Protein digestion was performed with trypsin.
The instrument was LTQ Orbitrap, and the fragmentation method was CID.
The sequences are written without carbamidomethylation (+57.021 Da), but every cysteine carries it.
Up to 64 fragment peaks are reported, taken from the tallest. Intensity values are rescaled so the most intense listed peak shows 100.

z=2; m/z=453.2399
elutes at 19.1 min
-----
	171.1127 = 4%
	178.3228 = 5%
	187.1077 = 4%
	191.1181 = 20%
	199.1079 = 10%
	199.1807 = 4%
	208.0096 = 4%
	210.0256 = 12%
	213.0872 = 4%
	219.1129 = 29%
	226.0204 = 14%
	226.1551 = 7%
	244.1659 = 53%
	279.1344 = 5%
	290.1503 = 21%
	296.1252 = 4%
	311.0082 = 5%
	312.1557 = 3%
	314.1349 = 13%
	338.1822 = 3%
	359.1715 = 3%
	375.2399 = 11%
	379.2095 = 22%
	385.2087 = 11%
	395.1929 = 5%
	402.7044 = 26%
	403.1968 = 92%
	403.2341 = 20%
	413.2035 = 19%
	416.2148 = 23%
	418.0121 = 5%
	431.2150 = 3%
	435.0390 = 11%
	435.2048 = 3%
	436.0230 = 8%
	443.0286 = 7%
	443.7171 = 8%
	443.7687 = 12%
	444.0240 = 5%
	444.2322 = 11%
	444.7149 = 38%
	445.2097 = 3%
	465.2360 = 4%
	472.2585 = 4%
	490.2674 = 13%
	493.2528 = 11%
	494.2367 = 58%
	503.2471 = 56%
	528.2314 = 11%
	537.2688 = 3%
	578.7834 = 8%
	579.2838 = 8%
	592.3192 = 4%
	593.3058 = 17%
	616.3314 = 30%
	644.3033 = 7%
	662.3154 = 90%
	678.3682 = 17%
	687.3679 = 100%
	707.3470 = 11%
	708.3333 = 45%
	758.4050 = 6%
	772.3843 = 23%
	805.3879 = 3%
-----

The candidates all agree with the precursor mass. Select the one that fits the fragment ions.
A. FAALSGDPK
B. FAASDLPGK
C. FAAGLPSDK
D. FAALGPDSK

A - FAALSGDPK. Match counts for b and y ions: 11 for A, 5 for B, 5 for C and 7 for D.

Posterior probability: 99%
Peak assignments: 244.1659 [y2]; 416.2148 [y4]; 503.2471 [y5]; 616.3314 [y6]; 687.3679 [y7]; 758.4050 [y8]; 219.1129 [b2]; 290.1503 [b3]; 403.2341 [b4]; 490.2674 [b5]; 662.3154 [b7]; 226.1551 [y2-H2O]; 472.2585 [b5-H2O]; 644.3033 [b7-H2O]; 191.1181 [a2]; 375.2399 [a4]; 444.2322 [prec-H2O(2+)]; 213.0872 [int(DP)]